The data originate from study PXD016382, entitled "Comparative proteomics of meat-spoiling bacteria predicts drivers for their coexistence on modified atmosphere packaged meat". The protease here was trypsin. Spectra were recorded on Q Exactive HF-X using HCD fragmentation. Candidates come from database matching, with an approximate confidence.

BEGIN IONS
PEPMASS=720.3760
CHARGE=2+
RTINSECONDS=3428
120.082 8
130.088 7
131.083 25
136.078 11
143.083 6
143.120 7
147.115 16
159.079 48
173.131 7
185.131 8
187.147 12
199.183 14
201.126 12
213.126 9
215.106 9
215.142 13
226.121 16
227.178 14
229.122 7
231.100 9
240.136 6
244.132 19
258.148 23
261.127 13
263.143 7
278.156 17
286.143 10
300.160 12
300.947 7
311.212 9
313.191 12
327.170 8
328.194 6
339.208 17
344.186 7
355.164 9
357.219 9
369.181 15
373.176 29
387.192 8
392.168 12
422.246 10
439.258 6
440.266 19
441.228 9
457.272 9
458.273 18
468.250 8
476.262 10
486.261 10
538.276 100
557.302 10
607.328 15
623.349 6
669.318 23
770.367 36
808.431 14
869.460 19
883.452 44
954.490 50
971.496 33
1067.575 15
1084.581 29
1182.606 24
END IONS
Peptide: SAVN(deam)LALTMPYMK
ID confidence: 0.99
Chemical formula: C64H106N14O19S2
Mass error: +12.1 ppm
Cleavages seen: 10 of 12
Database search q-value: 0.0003
Protein: Diaminopimelate decarboxylase (lysA, A0AAW9KA19)
Protein's organism: Carnobacterium maltaromaticum
Residues whose order the peaks leave open: S1-A2, P10-Y11
Fragment matches: 130.088: y_1-NH3, 131.083: a_2, 136.078: imm(Y), 147.115: y_1, 159.079: b_2, 185.131: internal LA, 187.147: internal LT-CO, 201.126: internal N(deam)L-CO, 215.106: internal VN(deam), 215.142: internal LT, 229.122: internal N(deam)L, 240.136: b_3-H2O, 258.148: b_3, 261.127: y_2-NH3, 278.156: y_2, 286.143: internal AVN(deam), 300.160: internal N(deam)LA, 355.164: b_4-H2O, 373.176: b_4, 392.168: internal MPY, 468.250: b_5-H2O, 486.261: b_5, 538.276: y_4, 557.302: b_6, 669.318: y_5, 770.367: y_6, 883.452: y_7, 954.490: y_8, 1067.575: y_9, 1182.606: y_10